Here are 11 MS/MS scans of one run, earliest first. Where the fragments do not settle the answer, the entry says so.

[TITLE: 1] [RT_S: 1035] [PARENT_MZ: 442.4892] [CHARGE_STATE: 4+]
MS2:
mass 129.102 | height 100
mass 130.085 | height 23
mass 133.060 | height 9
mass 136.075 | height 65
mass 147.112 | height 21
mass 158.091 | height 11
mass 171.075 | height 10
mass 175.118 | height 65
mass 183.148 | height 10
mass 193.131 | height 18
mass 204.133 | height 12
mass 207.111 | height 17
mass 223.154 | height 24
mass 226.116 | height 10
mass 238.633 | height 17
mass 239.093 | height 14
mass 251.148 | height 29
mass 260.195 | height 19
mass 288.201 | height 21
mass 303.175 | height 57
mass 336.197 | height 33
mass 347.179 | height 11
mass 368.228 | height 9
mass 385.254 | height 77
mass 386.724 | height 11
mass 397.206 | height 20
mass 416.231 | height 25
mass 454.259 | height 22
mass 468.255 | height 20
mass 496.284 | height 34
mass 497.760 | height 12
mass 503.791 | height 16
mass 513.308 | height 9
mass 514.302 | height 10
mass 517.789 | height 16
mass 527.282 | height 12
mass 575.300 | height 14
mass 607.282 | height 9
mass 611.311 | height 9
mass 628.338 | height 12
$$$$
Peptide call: [+57.0215]-HLNKPVMYVDQPLR
How sure: 15%
Alternative assignments: HLNKPVM[+57.0215]YVDQPLR (15%); HLNK[+57.0215]PVMYVDQPLR (5%); anything else (65%)
Peak identities (best match): y3 (385.25), y1 (175.12), immonium Y (136.08), y4-17 (496.28), y2 (288.20), y3(2+) (193.13), y5 (628.34), y1-17 (158.09), y3-17 (368.23), y4 (513.31), y5-17 (611.31)

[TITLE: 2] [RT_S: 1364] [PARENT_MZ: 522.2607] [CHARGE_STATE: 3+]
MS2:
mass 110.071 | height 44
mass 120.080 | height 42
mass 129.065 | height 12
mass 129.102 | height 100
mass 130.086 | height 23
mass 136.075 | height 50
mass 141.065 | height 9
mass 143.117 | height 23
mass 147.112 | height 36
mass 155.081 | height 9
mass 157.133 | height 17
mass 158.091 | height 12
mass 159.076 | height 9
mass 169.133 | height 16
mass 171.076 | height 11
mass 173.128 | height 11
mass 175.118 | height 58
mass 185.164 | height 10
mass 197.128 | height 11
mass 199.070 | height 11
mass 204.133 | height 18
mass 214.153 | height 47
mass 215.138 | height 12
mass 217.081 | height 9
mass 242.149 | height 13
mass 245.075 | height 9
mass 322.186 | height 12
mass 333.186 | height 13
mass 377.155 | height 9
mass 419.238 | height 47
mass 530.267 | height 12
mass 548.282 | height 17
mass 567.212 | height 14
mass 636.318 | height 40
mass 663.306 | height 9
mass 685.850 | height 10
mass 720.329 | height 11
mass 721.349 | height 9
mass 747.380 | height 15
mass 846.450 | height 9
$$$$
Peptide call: [+57.0215]-ALESSSSVDDELKK
How sure: 35%
Alternative assignments: anything else (65%)
Peak identities: y1-18 (129.10), a2 (214.15), y1 (147.11), y1-17 (130.09), y6 (747.38), b2 (242.15), b1 (129.07), y7 (846.45)

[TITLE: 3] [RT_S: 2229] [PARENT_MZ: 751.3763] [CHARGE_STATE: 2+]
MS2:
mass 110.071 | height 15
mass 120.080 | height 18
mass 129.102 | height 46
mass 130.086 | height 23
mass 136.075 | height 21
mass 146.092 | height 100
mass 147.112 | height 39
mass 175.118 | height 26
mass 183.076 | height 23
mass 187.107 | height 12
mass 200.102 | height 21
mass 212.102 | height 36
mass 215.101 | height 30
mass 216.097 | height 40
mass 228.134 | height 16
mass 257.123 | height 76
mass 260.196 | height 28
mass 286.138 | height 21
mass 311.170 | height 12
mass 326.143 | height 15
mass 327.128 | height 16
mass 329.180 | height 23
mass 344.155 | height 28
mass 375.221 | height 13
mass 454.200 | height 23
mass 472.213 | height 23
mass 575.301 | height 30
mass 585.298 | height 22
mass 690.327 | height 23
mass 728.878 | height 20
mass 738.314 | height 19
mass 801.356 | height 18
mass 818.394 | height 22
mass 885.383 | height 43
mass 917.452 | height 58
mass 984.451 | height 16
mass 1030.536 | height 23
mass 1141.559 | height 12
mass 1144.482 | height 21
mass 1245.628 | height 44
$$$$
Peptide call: [+57.0215]-AQSQIVQDAEDIK
How sure: 70%
Alternative assignments: anything else (30%)
Peak identities: b2 (257.12), y8 (917.45), y1-18 (129.10), y11 (1245.63), QS internal (216.10), y1 (147.11), y5 (575.30), y2 (260.20), b3 (344.16), y9 (1030.54), b4 (472.21), SQI internal (329.18), y6 (690.33), b4-18 (454.20), y1-17 (130.09), b5 (585.30), y7-17 (801.36), VQ internal (228.13), b3-17 (327.13), b3-18 (326.14), y3 (375.22), y10-17 (1141.56), SQI-18 internal (311.17)

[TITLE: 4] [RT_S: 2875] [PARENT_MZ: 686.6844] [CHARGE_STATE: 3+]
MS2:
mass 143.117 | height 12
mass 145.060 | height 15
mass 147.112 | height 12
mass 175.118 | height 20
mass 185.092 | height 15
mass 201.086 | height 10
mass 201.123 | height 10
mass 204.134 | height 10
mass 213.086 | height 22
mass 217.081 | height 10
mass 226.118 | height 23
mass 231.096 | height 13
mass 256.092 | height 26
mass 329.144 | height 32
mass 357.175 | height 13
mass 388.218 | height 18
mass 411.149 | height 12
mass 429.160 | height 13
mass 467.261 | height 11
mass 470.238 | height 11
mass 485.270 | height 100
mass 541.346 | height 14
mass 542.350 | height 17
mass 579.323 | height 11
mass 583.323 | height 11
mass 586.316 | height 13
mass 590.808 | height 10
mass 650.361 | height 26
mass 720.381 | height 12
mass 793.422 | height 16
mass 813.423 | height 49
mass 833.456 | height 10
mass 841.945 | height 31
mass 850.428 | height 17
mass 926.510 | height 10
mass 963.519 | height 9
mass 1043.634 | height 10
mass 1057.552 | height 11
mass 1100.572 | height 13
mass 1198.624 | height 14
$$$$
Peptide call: GSETPPQFIHLTYTPPSGK as its M+1 isotope
How sure: 99%
Modifications: none
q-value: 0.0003
Peak identities: y5 (485.27), y15(2+) (841.95), b3-18 (256.09), PQ internal (226.12), ET-18 internal (213.09), y4 (388.22), y8 (850.43), y14(2+) (793.42), PS internal (185.09), b2 (145.06), ET internal (231.10), y6 (586.32), y10 (1100.57), PPQFIH internal (720.38), y1 (147.11), y5-18 (467.26), PPQF internal (470.24), PPQFI internal (583.32), y2 (204.13), SE internal (217.08), y9 (963.52)

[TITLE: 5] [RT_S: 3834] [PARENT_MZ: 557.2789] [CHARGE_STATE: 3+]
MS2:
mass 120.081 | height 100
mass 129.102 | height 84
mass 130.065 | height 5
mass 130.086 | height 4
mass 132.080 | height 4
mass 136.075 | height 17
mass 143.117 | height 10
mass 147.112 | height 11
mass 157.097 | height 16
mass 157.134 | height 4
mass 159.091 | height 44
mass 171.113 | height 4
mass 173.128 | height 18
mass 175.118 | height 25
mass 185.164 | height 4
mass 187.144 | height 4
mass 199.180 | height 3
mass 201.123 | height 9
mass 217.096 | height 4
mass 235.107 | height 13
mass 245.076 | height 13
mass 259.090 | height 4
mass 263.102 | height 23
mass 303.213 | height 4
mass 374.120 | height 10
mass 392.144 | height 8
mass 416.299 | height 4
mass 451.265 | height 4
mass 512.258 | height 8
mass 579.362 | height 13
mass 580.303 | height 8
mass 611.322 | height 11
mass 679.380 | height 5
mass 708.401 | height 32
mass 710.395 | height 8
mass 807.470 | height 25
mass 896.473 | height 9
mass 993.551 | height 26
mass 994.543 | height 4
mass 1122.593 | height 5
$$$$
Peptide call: unidentified

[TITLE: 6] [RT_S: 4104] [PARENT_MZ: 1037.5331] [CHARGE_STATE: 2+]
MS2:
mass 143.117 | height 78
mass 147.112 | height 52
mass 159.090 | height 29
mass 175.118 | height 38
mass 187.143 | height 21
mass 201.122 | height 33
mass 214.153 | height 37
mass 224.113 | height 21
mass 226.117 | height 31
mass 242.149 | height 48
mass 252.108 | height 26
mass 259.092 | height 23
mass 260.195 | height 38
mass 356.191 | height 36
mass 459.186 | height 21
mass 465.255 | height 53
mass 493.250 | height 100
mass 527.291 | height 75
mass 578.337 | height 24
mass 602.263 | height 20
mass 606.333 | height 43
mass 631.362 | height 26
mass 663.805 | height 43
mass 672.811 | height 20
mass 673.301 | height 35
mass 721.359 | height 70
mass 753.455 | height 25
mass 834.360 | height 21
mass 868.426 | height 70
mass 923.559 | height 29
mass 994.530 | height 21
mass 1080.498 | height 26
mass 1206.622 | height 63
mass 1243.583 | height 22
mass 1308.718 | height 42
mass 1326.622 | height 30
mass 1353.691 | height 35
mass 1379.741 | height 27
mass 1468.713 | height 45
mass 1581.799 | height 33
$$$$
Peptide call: [+57.0215]-IANHIDFPDYTVEELLK
How sure: 75%
Alternative assignments: anything else (25%)
Peak identities: b4 (493.25), a1 (143.12), b7 (868.43), b6 (721.36), y10 (1206.62), a4 (465.26), y1 (147.11), b2 (242.15), y12 (1468.71), b5 (606.33), b11-18(2+) (663.81), y2 (260.20), a2 (214.15), b3 (356.19), y11 (1353.69), y13 (1581.80), TV internal (201.12), NH internal (252.11), y5 (631.36), b9 (1080.50), a5 (578.34), EE internal (259.09), NH-28 internal (224.11), b11(2+) (672.81)

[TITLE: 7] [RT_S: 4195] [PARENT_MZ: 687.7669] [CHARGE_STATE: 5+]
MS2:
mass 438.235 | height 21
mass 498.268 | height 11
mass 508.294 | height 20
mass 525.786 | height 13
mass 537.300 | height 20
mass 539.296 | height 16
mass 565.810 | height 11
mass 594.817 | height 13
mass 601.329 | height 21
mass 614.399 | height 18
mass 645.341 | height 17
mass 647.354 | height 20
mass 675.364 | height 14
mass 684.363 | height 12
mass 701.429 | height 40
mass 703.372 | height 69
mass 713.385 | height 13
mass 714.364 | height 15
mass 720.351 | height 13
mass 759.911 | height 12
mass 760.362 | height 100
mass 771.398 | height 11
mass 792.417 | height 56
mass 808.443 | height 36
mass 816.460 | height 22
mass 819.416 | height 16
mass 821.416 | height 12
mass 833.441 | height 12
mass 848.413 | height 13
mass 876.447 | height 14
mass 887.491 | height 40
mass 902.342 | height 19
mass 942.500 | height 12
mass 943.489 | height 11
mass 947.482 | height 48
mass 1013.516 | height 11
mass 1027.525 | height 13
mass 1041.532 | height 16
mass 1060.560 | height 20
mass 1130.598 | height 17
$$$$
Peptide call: KFLGLAPDAHVIDSTVREEVALDANSFVFGSK as its M+2 isotope
How sure: 60%
Alternative assignments: anything else (40%)
Peak identities: y4 (438.24), y5 (537.30), b10(2+) (525.79), y6 (684.36), y7 (771.40)

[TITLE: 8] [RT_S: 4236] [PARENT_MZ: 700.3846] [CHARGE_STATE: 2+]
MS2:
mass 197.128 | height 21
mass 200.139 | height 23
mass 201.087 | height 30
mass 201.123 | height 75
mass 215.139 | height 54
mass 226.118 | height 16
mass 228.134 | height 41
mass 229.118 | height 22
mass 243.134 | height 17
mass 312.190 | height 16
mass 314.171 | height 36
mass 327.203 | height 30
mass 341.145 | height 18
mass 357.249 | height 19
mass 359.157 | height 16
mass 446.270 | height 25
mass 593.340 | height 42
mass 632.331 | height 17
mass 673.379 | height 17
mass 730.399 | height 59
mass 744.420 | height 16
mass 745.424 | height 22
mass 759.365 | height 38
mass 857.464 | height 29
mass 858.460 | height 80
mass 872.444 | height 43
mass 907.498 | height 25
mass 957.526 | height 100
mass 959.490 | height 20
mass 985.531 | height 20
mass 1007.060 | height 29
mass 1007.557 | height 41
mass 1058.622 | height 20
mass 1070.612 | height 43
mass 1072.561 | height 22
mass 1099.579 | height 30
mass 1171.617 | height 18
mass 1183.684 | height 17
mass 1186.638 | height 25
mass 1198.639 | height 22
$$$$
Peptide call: TVVNLLSYFSQK as its M+1 isotope
How sure: 85%
Alternative assignments: anything else (15%)
Modifications: none
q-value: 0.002
Peak identities: b2 (201.12), y7 (872.44), y6 (759.37), y9 (1099.58), y10 (1198.64), y8 (985.53)

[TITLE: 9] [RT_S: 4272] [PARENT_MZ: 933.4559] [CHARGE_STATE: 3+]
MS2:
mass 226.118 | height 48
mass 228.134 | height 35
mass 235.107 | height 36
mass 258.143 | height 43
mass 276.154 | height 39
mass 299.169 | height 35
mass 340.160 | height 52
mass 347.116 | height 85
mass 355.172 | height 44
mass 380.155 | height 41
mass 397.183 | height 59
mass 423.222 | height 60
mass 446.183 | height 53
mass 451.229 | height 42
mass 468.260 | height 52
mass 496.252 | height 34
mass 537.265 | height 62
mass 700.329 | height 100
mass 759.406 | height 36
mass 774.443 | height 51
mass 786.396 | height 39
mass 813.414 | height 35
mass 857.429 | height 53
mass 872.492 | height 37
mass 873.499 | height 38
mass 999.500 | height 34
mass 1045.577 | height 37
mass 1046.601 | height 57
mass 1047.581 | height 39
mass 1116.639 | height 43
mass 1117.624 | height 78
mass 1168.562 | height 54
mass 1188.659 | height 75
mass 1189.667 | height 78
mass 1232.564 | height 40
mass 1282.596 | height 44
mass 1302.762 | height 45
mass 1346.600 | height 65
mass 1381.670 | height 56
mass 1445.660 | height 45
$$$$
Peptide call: WC[+57.0215]VLGGIAPGANGVVNGSM[+15.9949]QLYNFEK as its M+1 isotope
How sure: 90%
Modifications: carbamidomethylation on C2 and oxidation on M19
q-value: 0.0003
Peak identities: y5 (700.33), b2 (347.12), y11 (1346.60), y4 (537.27), y3 (423.22), PGANG internal (397.18), y12-64 (1381.67), y10-64 (1168.56), b3 (446.18), b8 (857.43), PGAN internal (340.16), APG internal (226.12), y12 (1445.66), y11-64 (1282.60), y2-18 (258.14), y10 (1232.56), y2 (276.15), b7 (786.40), LGG internal (228.13), y6 (813.41), GGIA internal (299.17), PGANGV internal (496.25)

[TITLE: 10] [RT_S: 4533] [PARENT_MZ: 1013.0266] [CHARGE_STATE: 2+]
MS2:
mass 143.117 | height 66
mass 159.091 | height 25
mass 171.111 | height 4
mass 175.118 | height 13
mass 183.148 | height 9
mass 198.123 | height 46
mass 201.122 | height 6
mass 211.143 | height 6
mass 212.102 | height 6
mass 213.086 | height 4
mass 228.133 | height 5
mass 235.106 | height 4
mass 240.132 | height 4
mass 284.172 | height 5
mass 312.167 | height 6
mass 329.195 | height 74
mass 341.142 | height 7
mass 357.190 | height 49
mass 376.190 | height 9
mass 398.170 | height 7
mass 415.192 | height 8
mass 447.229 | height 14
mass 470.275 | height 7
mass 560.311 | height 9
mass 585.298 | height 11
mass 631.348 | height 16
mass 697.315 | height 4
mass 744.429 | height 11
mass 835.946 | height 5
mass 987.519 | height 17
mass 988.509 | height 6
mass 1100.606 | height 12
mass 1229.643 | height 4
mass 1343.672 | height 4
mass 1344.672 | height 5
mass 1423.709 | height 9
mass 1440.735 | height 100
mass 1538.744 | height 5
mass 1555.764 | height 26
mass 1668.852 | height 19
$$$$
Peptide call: [+57.0215]-IWLDPNEINEIALANSR
How sure: 85%
Alternative assignments: anything else (15%)
Modifications: carbamidomethylation on the N-terminus
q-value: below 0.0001
Peak identities: y13 (1440.74), a2 (329.20), a1 (143.12), b2 (357.19), y14 (1555.76), immonium W (159.09), y15 (1668.85), y9 (987.52), y6 (631.35), y4 (447.23), y1 (175.12), y10 (1100.61), y7 (744.43), b4 (585.30), y3 (376.19), y5 (560.31), y13-17 (1423.71), WLD internal (415.19), PNE internal (341.14), b3 (470.28), PN internal (212.10), IN internal (228.13), y12+i (1344.67), y14-17 (1538.74), y11 (1229.64), PNEINE internal (697.32), DP internal (213.09), b1 (171.11), y12 (1343.67)

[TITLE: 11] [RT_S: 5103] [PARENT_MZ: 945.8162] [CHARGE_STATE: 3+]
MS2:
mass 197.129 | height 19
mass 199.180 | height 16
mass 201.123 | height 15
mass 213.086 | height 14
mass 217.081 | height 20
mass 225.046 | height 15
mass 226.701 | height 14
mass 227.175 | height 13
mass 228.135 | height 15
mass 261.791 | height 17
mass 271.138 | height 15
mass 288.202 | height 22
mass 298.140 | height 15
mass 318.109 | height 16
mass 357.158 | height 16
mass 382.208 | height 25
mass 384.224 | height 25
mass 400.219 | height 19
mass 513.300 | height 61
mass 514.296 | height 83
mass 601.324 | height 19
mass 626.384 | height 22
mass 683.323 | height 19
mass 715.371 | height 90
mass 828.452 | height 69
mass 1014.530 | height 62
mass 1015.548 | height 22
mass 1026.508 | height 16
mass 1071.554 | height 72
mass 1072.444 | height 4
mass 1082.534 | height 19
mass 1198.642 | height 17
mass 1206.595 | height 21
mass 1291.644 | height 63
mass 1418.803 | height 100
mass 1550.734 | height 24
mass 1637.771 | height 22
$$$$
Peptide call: ASAGLIITEATAVSEEGYGWLNSPELR as its M+1 isotope
How sure: 90%
Modifications: none
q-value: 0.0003
Peak identities: y6 (715.37), y4 (514.30), y9 (1071.55), y7 (828.45), y11 (1291.64), y8 (1014.53), b6 (513.30), b5-18 (382.21), y2 (288.20), b7 (626.38), SE internal (217.08), b5 (400.22), y5 (601.32), LI-28 internal (199.18), LN internal (228.14), LI internal (227.18)

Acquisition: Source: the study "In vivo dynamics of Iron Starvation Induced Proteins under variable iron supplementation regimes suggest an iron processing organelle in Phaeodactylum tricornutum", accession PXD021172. Organism(s): Phaeodactylum tricornutum. Conditions of this sample: material: cells. The digestion used trypsin. Data acquired on Q Exactive Plus.